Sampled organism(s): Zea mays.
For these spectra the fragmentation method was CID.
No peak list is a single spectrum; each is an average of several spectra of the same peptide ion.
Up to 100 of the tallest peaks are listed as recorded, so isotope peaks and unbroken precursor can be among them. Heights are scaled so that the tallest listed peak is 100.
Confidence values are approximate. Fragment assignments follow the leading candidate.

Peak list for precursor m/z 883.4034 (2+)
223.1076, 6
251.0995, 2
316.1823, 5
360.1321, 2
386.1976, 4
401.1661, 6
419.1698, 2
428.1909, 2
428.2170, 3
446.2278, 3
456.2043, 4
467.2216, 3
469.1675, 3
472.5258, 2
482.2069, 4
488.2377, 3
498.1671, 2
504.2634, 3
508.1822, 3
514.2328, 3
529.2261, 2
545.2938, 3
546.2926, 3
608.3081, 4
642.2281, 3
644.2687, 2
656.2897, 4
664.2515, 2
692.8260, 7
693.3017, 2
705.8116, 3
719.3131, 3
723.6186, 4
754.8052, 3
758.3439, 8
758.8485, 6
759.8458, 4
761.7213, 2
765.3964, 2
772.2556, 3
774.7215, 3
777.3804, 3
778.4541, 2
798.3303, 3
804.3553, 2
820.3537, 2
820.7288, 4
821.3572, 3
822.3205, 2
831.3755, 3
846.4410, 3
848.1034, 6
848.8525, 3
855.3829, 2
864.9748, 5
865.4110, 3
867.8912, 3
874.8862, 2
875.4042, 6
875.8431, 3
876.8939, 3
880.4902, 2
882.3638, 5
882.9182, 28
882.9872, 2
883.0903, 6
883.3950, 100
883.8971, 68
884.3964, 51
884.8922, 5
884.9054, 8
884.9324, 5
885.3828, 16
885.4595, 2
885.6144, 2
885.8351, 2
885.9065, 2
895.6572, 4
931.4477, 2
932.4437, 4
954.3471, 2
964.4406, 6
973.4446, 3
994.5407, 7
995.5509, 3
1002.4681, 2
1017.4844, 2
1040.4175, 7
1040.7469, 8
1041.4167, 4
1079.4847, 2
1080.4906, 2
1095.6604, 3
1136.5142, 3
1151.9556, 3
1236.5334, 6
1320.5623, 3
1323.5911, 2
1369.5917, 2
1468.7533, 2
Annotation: a2 (223.11); b2 (251.10); y4-H2O (428.22); y4 (446.23); b4 (469.17); MDNH internal (498.17); b5-H2O (508.18); y5 (545.29); y13^2 (692.83); y14^2 (758.34); y14^2+i (758.85); b7 (772.26); y15-NH3^2 (831.38); precursor-NH3^2 (874.89); y8 (880.49); precursor^2 (883.40); precursor^2+i (883.90); precursor^2+2i (884.40); precursor^2+3i (884.89); precursor^2+3i (884.91); y9 (994.54); y9+i (995.55); b12 (1320.56)
Top candidate: SYMSGMDNHVVVQGNK (prob. 99%)
Formula: C73H116N22O25S2
Backbone bonds with an ion: 7 of 15
Order not fixed by the main ion series: S1-Y2, G5-D7, H9-V11, Q13-K16